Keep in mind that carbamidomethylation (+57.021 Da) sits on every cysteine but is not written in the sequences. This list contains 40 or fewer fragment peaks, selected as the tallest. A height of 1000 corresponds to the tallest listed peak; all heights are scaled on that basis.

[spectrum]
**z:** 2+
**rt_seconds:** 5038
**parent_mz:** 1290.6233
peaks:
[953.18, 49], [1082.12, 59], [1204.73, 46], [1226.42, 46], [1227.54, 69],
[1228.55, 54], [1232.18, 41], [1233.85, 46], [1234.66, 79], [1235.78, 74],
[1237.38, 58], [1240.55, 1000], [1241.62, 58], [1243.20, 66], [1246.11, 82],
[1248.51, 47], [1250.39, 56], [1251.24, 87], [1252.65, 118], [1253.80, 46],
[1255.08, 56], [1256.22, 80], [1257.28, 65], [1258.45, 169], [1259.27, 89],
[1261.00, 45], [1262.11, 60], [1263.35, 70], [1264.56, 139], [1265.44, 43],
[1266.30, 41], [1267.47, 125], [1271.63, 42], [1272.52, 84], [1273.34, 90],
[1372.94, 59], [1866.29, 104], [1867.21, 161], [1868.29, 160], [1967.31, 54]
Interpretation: ALSVELTPDEMAQLESFASADEVK
Match confidence: 60%
Labelled peaks: 953.18 [y9] | 1082.12 [y10] | 1255.08 [y23^2+] | 1246.11 [y23-H2O^2+]

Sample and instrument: The enzyme used for digestion was trypsin. Fragmentation type: CID. Fragment masses are of low resolution, good to about 0.5 m/z.